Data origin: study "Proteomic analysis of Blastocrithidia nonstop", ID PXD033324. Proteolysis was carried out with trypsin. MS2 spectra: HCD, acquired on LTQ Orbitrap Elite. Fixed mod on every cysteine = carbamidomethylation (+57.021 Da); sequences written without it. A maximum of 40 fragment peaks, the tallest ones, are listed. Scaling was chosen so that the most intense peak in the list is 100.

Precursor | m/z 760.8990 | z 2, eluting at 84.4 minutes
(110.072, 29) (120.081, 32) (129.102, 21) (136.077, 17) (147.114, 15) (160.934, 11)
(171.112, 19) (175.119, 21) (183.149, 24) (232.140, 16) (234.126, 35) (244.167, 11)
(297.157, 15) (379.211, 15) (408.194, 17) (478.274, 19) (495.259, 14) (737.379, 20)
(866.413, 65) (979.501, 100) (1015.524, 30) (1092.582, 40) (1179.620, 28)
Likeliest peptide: LGGNSLLECVVFGR, confident, 99%
PTMs: only the fixed ones
Formula: C66H109N19O20S
Mass error: +1.1 ppm
Intensity explained: 61%
Backbone bonds with an ion: 10 of 13
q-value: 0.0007
Neutral mass: 1519.783 Da
What each peak is:
175.12 y(1) +R
232.14 y(2) +G
379.21 y(3) +F
478.27 y(4) +V
737.38 y(6) +CV
866.41 y(7) +E
979.50 y(8) +L
1092.58 y(9) +L
1179.62 y(10) +S
171.11 b(2) +LG
120.08 imm F